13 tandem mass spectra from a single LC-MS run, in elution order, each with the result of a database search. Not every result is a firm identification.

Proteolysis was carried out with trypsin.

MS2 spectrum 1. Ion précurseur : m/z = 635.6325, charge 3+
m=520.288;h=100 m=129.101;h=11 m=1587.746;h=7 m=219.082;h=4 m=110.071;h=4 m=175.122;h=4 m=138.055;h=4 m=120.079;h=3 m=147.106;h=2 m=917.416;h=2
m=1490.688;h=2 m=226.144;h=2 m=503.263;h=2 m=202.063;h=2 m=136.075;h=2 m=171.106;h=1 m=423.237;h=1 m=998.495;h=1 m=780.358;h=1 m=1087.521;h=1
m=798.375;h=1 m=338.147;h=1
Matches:
1) AM(+15.99)VPSGASTGIHEALEM(+31.99)R, probability 0.40
Observed mass: 1903.876 Da
Peak identities: immonium H (110.071) | y_1 (175.122) | b_2 (219.082) | y_2 (338.147) | y_6 (780.358) | y_7 (917.416) | y_9 (1087.521) | y_14 (1490.688) | y_15 (1587.746)

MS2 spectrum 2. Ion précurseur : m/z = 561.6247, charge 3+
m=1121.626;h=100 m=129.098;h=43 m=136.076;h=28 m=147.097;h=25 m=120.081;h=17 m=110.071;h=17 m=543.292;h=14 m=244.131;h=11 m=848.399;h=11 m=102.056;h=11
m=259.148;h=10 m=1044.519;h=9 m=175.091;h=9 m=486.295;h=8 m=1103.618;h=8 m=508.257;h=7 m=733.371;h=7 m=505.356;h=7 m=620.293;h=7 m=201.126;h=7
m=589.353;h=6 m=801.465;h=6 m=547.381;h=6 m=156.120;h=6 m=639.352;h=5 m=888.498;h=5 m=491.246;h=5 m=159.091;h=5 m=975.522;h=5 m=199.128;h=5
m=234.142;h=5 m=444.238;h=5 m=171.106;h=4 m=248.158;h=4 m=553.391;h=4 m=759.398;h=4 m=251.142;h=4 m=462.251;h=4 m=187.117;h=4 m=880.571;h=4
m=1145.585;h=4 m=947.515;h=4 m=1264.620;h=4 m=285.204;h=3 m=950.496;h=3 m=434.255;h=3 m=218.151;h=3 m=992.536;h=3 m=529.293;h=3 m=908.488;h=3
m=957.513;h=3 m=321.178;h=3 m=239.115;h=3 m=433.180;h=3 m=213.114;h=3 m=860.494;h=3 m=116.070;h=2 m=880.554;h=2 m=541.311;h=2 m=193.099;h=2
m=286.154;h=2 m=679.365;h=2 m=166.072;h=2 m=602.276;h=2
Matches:
1) SSLLHTPVDLENETK, probability 0.99
Share of listed intensity explained: 18%; Backbone bonds with an ion: 7 of 14; Observed mass: 1681.852 Da; Peptide ends: one end was not made by the enzyme; Stretches of unproven order: S1-H5, P7-V8, N12-E13, T14-K15
Peak identities: immonium E (102.056) | immonium H (110.071) | y_2-NH3(2+) (116.070) | y_2 (248.158) | y_4 (491.246) | y_5-H2O (602.276) | y_5 (620.293) | b_6 (639.352) | y_6 (733.371) | y_7 (848.399) | b_9 (950.496) | y_9 (1044.519) | y_10 (1145.585) | y_11-H2O (1264.620)

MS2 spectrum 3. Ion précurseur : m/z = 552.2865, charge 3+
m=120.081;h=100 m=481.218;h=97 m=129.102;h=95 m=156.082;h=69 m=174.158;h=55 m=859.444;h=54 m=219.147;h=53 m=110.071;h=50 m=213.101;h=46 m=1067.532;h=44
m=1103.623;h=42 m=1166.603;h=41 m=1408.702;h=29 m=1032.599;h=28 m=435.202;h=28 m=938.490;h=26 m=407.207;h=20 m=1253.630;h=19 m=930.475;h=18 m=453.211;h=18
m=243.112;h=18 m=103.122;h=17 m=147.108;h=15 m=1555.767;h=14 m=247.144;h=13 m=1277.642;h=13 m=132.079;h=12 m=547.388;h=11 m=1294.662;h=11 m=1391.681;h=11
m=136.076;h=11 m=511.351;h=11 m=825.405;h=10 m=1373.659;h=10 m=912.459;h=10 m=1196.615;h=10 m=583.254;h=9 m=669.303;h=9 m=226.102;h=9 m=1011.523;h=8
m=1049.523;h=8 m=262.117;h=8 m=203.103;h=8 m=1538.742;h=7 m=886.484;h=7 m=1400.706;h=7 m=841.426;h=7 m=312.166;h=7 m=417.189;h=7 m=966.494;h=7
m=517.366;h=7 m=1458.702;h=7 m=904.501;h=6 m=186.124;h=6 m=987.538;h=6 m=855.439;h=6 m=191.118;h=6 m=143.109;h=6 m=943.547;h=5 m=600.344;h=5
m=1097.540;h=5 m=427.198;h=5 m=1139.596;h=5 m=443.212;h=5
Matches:
1) VFNQVEIRPEMVGH, probability 0.99
Share of listed intensity explained: 38%; Backbone bonds with an ion: 11 of 13; Observed mass: 1653.838 Da; Peptide ends: one end was not made by the enzyme; Stretches of unproven order: P9-E10, G13-H14
Peak identities: immonium H (110.071) | immonium F (120.081) | y_2 (213.101) | a_2 (219.147) | b_2 (247.144) | y_3 (312.166) | y_4 (443.212) | y_6 (669.303) | y_7 (825.405) | y_8 (938.490) | y_9-H2O (1049.523) | y_9 (1067.532) | y_10 (1166.603) | y_11-NH3 (1277.642) | y_11 (1294.662) | y_12-NH3 (1391.681) | y_12 (1408.702) | y_13-NH3 (1538.742) | y_13 (1555.767)

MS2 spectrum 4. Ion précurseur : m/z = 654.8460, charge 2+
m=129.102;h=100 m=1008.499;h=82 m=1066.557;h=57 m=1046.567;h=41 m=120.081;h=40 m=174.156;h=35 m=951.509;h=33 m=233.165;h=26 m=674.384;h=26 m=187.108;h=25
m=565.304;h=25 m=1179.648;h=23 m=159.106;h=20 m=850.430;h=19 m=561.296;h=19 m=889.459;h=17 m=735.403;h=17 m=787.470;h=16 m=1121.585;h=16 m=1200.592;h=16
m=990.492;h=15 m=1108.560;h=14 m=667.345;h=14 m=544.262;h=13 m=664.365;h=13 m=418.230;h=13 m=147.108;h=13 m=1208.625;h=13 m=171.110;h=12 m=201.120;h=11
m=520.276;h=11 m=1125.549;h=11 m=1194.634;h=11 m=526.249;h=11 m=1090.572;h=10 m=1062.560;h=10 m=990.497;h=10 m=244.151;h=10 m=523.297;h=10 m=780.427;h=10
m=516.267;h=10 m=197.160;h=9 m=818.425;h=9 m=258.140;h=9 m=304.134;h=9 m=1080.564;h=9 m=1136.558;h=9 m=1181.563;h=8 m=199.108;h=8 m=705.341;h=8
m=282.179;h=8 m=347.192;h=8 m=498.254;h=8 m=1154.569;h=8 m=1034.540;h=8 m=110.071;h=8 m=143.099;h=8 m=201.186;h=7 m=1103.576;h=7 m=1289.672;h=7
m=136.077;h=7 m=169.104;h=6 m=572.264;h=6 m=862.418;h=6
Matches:
1) VSIGTDAVFAAEK via the M+1 peak, probability 0.99
Share of listed intensity explained: 39%; Backbone bonds with an ion: 9 of 12; Observed mass: 1307.677 Da (M+1 peak); Stretches of unproven order: G4-T5, A11-K13
Peak identities: immonium F (120.081) | y_1-H2O (129.102) | b_2 (187.108) | b_3-H2O (282.179) | y_3 (347.192) | y_4 (418.230) | y_11(2+) (561.296) | y_5 (565.304) | y_6 (664.365) | y_7 (735.403) | y_8 (850.430) | y_10-H2O (990.492) | y_10 (1008.499) | y_11-H2O (1103.576) | y_11 (1121.585) | y_12 (1208.625)

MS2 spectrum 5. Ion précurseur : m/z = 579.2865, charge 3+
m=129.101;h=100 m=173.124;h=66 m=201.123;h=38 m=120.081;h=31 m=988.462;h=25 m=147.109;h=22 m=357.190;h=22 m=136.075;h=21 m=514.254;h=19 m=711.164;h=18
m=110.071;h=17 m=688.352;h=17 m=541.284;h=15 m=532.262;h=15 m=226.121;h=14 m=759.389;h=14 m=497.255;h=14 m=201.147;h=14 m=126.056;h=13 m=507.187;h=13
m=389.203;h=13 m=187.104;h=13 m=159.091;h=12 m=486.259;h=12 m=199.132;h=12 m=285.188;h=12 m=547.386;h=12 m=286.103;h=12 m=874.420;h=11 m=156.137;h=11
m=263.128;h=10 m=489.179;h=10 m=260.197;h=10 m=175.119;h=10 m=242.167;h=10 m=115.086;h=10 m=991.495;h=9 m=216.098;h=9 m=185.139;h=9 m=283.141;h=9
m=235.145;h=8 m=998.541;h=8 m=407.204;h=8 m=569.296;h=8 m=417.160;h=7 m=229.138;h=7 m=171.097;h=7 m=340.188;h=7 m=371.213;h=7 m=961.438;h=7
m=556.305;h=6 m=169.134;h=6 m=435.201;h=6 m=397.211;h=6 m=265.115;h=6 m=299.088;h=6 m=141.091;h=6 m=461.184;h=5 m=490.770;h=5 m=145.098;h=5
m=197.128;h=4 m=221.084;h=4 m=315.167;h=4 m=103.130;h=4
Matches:
1) SLADVYVNDAFGTAHR, probability 0.99
Share of listed intensity explained: 24%; Backbone bonds with an ion: 8 of 15; Observed mass: 1734.838 Da; Peptide ends: one end was not made by the enzyme; Stretches of unproven order: S1-L2, A3-V5, Y6-V7, G12-H15
Peak identities: immonium H (110.071) | immonium F (120.081) | immonium Y (136.075) | y_1 (175.119) | b_2 (201.123) | b_5 (486.259) | y_5 (541.284) | y_6 (688.352) | y_7 (759.389) | y_8 (874.420) | y_9 (988.462)

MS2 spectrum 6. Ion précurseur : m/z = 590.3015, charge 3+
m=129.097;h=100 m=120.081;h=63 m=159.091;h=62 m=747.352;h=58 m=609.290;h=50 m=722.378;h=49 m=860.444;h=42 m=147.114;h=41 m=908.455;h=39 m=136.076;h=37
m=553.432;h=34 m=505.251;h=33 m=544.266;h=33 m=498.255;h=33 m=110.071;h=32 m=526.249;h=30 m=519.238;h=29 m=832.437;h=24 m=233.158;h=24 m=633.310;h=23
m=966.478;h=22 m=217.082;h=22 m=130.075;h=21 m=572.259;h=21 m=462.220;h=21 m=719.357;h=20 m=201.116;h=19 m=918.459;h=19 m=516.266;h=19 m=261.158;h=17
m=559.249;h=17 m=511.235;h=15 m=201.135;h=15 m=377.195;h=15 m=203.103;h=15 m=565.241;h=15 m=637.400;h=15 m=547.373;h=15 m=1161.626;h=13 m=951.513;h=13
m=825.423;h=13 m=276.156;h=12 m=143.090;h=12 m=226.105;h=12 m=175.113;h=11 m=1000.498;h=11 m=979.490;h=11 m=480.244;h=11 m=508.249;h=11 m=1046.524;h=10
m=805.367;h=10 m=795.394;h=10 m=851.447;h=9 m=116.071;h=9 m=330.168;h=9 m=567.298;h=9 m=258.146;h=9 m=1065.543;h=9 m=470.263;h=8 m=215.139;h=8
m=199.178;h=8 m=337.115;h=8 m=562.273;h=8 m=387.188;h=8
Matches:
1) RGYQQNLWLFGEEK via the M+1 peak, probability 0.99
Share of listed intensity explained: 43%; Backbone bonds with an ion: 11 of 13; Observed mass: 1767.883 Da (M+1 peak); Stretches of unproven order: R1-Y3
Peak identities: immonium F (120.081) | immonium Y (136.076) | y_1 (147.114) | immonium W (159.091) | y_3(2+) (203.103) | y_2-H2O (258.146) | y_2 (276.156) | b_3 (377.195) | y_3-H2O (387.188) | y_4 (462.220) | b_4 (505.251) | y_5 (609.290) | b_5 (633.310) | a_6 (719.357) | y_6 (722.378) | b_6 (747.352) | b_7 (860.444) | y_7 (908.455) | b_8 (1046.524)

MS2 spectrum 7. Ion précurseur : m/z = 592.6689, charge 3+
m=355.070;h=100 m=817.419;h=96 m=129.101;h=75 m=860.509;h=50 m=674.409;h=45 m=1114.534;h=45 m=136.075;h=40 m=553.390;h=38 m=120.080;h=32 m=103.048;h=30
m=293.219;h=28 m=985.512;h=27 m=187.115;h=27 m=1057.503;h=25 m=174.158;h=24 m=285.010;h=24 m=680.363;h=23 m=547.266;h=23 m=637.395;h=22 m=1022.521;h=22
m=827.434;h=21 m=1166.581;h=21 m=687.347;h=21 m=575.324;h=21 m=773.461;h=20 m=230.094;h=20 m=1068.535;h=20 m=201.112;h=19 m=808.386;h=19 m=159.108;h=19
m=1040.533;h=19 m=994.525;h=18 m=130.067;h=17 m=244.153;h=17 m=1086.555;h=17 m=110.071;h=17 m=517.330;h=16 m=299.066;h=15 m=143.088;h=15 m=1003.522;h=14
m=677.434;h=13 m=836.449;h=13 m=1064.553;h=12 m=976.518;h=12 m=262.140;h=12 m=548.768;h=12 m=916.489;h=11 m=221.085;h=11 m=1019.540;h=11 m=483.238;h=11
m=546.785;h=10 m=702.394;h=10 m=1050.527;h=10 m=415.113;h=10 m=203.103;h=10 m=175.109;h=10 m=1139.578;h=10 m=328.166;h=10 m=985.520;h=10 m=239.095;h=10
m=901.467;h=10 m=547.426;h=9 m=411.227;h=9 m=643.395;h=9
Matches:
1) FRVPTTDVSVVDLTVK, probability 0.85
Share of listed intensity explained: 25%; Backbone bonds with an ion: 5 of 15; Observed mass: 1774.985 Da; Peptide ends: one end was not made by the enzyme; Stretches of unproven order: F1-T6, V11-K16
Peak identities: immonium F (120.080) | y_1-H2O (129.101) | y_6 (674.409) | b_6 (702.394) | b_7 (817.419) | y_8 (860.509) | b_8 (916.489) | b_9-H2O (985.512) | b_9 (1003.522)

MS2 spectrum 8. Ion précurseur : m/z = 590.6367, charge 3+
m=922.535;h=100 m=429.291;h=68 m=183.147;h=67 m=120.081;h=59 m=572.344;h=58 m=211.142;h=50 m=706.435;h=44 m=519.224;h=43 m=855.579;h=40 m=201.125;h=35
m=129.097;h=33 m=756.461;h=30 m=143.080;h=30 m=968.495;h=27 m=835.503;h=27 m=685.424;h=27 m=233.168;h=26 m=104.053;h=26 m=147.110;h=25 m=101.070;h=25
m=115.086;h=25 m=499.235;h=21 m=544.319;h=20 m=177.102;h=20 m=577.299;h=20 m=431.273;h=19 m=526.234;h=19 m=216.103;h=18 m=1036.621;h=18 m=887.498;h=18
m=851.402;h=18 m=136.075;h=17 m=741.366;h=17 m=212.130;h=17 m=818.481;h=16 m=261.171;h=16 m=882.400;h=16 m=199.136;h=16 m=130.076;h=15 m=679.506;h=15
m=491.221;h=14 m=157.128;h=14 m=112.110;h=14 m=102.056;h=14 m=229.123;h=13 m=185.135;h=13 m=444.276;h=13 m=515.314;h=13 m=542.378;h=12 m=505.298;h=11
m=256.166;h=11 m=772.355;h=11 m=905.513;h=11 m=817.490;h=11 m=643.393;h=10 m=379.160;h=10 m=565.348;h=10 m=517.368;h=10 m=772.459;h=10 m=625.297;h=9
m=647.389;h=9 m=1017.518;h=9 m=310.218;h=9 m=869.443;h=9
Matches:
1) FSQYVQEMALGGPLTK via the M+1 peak, probability 0.90
Share of listed intensity explained: 23%; Backbone bonds with an ion: 7 of 15; Observed mass: 1768.888 Da (M+1 peak); Stretches of unproven order: F1-Y4, Q6-E7, G12-K16
Peak identities: immonium Q (101.070) | immonium E (102.056) | immonium M (104.053) | immonium F (120.081) | immonium Y (136.075) | y_5 (515.314) | b_4 (526.234) | y_6 (572.344) | b_5 (625.297) | y_7 (685.424) | y_8 (756.461) | b_7 (882.400) | y_9 (887.498)

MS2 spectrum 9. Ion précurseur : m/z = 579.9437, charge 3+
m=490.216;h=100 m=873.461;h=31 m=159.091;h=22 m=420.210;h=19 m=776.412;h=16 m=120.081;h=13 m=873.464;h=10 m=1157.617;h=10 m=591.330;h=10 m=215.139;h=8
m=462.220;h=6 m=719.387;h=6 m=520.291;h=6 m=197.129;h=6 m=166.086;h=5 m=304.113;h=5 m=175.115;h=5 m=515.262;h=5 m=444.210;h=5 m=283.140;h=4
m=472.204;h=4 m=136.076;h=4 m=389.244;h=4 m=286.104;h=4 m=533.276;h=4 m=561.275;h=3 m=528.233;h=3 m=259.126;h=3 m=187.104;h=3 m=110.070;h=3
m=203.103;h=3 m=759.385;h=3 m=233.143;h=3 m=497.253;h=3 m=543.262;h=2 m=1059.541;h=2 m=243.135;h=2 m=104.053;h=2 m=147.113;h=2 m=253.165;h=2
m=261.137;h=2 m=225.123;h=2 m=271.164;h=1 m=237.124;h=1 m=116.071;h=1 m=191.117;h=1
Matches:
1) EISDTMWPGQAMTLR via the M+2 peak, probability 0.99
Share of listed intensity explained: 36%; Backbone bonds with an ion: 7 of 14; Observed mass: 1736.809 Da (M+2 peak); Stretches of unproven order: E1-I2, S3-M6, M12-R15
Peak identities: immonium M (104.053) | immonium W (159.091) | a_2 (215.139) | b_2-H2O (225.123) | b_2 (243.135) | internal PGQ (283.140) | internal SDT-H2O (286.104) | internal SDT (304.113) | internal MWPG (472.204) | y_4 (520.291) | b_5-H2O (528.233) | y_5 (591.330) | y_6 (719.387) | y_7-NH3 (759.385) | y_7 (776.412) | y_8 (873.461) | y_9 (1059.541)

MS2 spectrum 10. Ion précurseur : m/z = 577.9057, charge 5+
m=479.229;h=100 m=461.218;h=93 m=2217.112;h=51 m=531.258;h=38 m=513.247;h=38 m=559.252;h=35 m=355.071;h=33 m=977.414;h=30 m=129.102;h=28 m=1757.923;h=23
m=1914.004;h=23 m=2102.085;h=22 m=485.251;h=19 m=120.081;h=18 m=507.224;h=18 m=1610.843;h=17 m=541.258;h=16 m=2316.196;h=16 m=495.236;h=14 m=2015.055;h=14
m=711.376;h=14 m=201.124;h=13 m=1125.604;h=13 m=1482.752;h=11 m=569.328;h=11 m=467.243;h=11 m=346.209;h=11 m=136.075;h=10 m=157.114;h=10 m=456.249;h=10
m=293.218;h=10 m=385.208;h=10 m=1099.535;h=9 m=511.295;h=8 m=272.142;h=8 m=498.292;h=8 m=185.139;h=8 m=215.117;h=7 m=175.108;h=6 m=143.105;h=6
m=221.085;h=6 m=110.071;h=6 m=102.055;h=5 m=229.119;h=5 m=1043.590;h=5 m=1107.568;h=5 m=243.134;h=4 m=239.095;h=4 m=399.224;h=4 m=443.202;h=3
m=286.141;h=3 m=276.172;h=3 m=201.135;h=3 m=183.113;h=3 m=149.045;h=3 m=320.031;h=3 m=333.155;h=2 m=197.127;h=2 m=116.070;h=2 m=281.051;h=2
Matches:
1) LGVDIAVDSTGVFKELDSAQKHIDAGAK via the M+1 peak, probability 0.90
Share of listed intensity explained: 35%; Backbone bonds with an ion: 13 of 27; Observed mass: 2884.492 Da (M+1 peak); Stretches of unproven order: L1-D4, G11-V12, E15-D17, S18-K21, H22-D24, A25-K28
Peak identities: immonium E (102.055) | immonium H (110.071) | immonium F (120.081) | y_1-H2O (129.102) | y_2-NH3 (201.124) | internal AVD (286.141) | y_4 (346.209) | b_4 (385.208) | internal VDIA (399.224) | b_5 (498.292) | b_6 (569.328) | y_7 (711.376) | y_11 (1125.604) | y_14 (1482.752) | y_15 (1610.843) | y_16 (1757.923) | y_18 (1914.004) | y_19 (2015.055) | y_20 (2102.085) | y_21 (2217.112) | y_22 (2316.196)

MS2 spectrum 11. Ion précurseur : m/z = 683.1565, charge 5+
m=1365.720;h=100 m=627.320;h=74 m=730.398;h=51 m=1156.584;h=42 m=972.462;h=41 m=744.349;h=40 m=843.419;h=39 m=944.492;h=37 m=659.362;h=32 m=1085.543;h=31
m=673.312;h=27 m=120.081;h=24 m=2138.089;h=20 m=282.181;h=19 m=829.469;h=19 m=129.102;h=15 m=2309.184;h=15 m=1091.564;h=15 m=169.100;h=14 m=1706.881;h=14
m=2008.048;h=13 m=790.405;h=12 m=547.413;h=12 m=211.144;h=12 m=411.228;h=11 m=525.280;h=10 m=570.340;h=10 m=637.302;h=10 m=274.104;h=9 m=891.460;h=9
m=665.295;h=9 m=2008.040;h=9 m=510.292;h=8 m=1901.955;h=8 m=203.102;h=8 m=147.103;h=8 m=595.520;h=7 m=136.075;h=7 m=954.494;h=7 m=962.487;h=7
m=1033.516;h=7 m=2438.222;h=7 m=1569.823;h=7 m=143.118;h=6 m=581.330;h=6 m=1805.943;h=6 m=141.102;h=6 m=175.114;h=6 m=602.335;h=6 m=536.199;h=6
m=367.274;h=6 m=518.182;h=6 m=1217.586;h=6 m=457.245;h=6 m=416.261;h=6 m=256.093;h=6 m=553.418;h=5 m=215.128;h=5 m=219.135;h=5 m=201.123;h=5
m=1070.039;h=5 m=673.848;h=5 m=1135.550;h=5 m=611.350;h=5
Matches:
1) IINNAFGIEEGLMTTVHSITATQKTVDGPSHK via the M+2 peak, probability 0.90
Share of listed intensity explained: 19%; Backbone bonds with an ion: 10 of 31; Observed mass: 3410.746 Da (M+2 peak); Stretches of unproven order: I1-G7, I8-E9, G11-L12, S18-I19, T20-D27, G28-K32
Peak identities: immonium F (120.081) | y_1-H2O (129.102) | y_13(3+) (457.245) | y_5 (525.280) | b_7 (730.398) | b_9-H2O (954.494) | b_27(3+) (962.487) | y_20(2+) (1070.039) | y_15 (1569.823) | y_16 (1706.881) | y_17 (1805.943) | y_19 (2008.048) | y_22 (2309.184) | y_23 (2438.222)

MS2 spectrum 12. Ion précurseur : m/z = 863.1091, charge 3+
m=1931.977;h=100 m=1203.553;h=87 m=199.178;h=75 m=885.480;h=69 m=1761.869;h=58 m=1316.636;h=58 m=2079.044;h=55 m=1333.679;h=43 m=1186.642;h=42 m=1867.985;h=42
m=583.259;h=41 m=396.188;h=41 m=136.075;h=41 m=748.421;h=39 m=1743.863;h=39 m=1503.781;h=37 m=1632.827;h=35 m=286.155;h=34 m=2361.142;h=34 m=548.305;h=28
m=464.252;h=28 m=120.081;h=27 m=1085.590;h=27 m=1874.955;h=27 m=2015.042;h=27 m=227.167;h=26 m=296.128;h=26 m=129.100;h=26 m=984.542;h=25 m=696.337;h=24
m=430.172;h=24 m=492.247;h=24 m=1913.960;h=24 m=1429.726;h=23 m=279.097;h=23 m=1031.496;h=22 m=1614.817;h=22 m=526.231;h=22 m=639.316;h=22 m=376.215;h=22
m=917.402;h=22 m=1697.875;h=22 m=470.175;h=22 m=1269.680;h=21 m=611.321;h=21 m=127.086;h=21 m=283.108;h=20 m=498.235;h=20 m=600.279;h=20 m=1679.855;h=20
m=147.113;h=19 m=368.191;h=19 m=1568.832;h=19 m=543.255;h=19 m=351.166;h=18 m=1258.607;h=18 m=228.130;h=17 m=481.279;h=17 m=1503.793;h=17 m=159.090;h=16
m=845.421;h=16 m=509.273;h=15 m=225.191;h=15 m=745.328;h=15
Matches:
1) IIN(-17.03)NAFGIEEGLM(+15.99)TTVHSITATQK, probability 0.35
2) IINN(-17.03)AFGIEEGLM(+15.99)TTVHSITATQK, probability 0.35
Too few site-determining ions to place the modification firmly.
Observed mass: 2586.305 Da
Peak identities under the best match: immonium F (120.081) | y_1 (147.113) | a_2 (199.178) | y_3 (376.215) | internal IN(-17.03)NA (396.188) | internal N(-17.03)NAF (430.172) | a_5 (481.279) | b_5-NH3 (492.247) | b_5 (509.273) | y_5 (548.305) | b_6-NH3 (639.316) | b_7-NH3 (696.337) | y_7 (748.421) | y_8 (885.480) | y_9 (984.542) | y_10 (1085.590) | y_11 (1186.642) | y_12-CH4SO (1269.680) | y_12 (1333.679) | y_13-NH3 (1429.726) | y_14 (1503.781) | y_15-CH4SO (1568.832) | y_15-H2O (1614.817) | y_15 (1632.827) | y_16-CH4SO (1697.875) | y_16-H2O (1743.863) | y_16 (1761.869) | y_18-CH4SO (1867.985) | y_17 (1874.955) | y_18-H2O (1913.960) | y_18 (1931.977) | y_19-CH4SO (2015.042) | y_19 (2079.044) | y_22 (2361.142)

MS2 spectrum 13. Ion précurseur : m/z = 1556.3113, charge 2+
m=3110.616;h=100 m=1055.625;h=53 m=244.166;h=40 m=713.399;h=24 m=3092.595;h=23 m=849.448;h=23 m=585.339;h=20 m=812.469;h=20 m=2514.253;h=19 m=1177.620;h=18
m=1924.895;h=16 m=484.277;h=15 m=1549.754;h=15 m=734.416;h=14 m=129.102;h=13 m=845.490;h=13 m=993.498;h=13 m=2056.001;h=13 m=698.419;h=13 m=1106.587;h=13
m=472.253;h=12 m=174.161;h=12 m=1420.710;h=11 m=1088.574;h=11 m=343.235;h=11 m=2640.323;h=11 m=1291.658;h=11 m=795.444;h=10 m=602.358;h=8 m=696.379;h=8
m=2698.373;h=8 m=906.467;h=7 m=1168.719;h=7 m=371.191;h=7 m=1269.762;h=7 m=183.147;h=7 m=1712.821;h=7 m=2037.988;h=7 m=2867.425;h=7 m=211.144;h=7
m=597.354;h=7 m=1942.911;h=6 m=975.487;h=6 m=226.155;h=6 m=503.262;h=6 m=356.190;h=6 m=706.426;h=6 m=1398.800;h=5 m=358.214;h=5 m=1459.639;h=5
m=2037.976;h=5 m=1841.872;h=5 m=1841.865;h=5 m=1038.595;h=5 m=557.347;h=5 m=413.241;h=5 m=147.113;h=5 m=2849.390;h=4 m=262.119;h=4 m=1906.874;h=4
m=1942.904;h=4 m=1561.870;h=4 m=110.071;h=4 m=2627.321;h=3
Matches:
1) AILDAIHDGSLANEEYETLPIFNLQVPK via the M+1 peak, probability 0.98
Share of listed intensity explained: 83%; Backbone bonds with an ion: 22 of 27; Observed mass: 3110.608 Da (M+1 peak); Stretches of unproven order: A1-D4, P20-I21, N23-L24
Peak identities: immonium H (110.071) | y_1-H2O (129.102) | y_1 (147.113) | internal LP (211.144) | y_2-H2O (226.155) | y_2 (244.166) | internal FN (262.119) | y_3 (343.235) | internal NLQ (356.190) | internal PIF (358.214) | b_4 (413.241) | internal PIFN (472.253) | b_5 (484.277) | internal FNLQ (503.262) | internal PIFNL (585.339) | b_6 (597.354) | y_6 (698.419) | a_7 (706.426) | internal PIFNLQ (713.399) | b_7 (734.416) | y_7 (845.490) | b_8 (849.448) | b_9 (906.467) | b_10-H2O (975.487) | b_10 (993.498) | y_9-NH3 (1038.595) | y_9 (1055.625) | b_11-H2O (1088.574) | b_11 (1106.587) | y_10 (1168.719) | b_12 (1177.620) | y_11 (1269.762) | b_13 (1291.658) | y_12 (1398.800) | b_14 (1420.710) | b_15 (1549.754) | y_13 (1561.870) | b_16 (1712.821) | b_17 (1841.865) | b_18-H2O (1924.895) | b_18 (1942.904) | b_19-H2O (2037.976) | b_19 (2056.001) | y_22 (2514.253) | y_23 (2627.321) | b_24 (2640.323) | y_24 (2698.373) | b_26 (2867.425) | precursor (3110.616)